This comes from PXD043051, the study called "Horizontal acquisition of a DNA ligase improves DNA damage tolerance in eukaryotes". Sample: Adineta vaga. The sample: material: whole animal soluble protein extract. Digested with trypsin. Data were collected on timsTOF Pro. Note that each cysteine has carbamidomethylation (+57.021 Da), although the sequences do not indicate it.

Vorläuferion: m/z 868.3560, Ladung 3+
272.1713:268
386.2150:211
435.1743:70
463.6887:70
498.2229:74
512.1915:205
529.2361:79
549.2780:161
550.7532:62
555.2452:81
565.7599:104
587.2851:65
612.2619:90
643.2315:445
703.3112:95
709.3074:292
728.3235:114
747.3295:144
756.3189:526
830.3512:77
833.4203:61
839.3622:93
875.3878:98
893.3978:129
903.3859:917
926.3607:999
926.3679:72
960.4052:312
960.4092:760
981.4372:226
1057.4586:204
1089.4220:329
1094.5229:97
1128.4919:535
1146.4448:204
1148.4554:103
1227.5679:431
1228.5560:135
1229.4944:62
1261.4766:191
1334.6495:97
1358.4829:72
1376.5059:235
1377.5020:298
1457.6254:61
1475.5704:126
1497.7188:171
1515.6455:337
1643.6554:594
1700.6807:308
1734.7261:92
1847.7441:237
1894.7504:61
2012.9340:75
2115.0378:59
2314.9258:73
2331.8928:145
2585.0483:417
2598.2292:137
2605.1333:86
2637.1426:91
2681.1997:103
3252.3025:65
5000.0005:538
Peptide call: HDCVMIFGPAVDDGYGCCYNPR
Reliability: 99%
Alternative assignments: -
Calculated mass: 2602.0498 Da
Error: -1.4 ppm
Explained intensity: 67%
Cleavages seen: 17 of 21
From protein: Choline/carnitine acyltransferase domain-containing protein (EDS130_LOCUS11981, A0A814CJB3)
Observed mass: 2602.046 Da
Order taken from the database: H1-V4, P21-R22
Assignments: y2 = 272.1713; y3 = 386.2150; y6^2+ = 435.1743; y7^2+ = 463.6887; internal PAVDD = 498.2229; b4 = 512.1915; b9^2+ = 529.2361; y4 = 549.2780; internal PAVDDG = 555.2452; b5 = 643.2315; y5 = 709.3074; a6 = 728.3235; b6 = 756.3189; b15-18^2+ = 830.3512; b15^2+ = 839.3622; a7 = 875.3878; b7 = 903.3859; y7 = 926.3607; b8 = 960.4052; b9 = 1057.4586; y8 = 1089.4220; b10 = 1128.4919; y9 = 1146.4448; b11 = 1227.5679; y10 = 1261.4766; y11-18 = 1358.4829; y11 = 1376.5059; y11 isotope = 1377.5020; b13 = 1457.6254; y12 = 1475.5704; y14 = 1643.6554; y15 = 1700.6807; b16 = 1734.7261; y16 = 1847.7441; b17 = 1894.7504; b20 = 2331.8928